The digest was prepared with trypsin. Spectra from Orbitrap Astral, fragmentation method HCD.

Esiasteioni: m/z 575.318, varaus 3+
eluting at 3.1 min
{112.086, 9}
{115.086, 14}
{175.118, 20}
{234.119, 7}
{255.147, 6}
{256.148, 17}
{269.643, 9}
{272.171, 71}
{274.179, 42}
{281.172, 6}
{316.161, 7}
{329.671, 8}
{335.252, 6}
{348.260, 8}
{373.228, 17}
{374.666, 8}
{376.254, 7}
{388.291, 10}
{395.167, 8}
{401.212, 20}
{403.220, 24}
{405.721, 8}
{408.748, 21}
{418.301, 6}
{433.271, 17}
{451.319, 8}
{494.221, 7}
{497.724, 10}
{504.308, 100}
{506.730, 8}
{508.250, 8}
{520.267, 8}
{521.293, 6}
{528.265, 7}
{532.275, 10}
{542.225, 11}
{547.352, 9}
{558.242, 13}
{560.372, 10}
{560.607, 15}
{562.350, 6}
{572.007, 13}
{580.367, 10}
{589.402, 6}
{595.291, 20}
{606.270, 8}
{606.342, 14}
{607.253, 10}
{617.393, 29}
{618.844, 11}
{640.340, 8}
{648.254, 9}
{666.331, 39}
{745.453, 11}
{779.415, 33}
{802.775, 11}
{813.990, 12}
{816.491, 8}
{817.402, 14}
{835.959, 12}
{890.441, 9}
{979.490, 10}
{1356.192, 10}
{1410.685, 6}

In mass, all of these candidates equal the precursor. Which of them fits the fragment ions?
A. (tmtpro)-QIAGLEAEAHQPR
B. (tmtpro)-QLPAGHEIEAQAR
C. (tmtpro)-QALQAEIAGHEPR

C, which is (tmtpro)-QALQAEIAGHEPR. Compare the matched b and y ions: 4 for A, 3 for B and 13 for C.

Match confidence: 0.99
Fragment matches:
Imm-R-NH3	112.09
y1	175.12
y2-NH3	255.15
y4++	269.64
y2	272.17
int(AGHE)	395.17
y3	401.21
b1	433.27
b2	504.31
y4-H2O	520.27
a3	589.40
y5	595.29
b3	617.39
y6	666.33
b4	745.45
y7	779.42
b5	816.49
y8-H2O	890.44
y9	979.49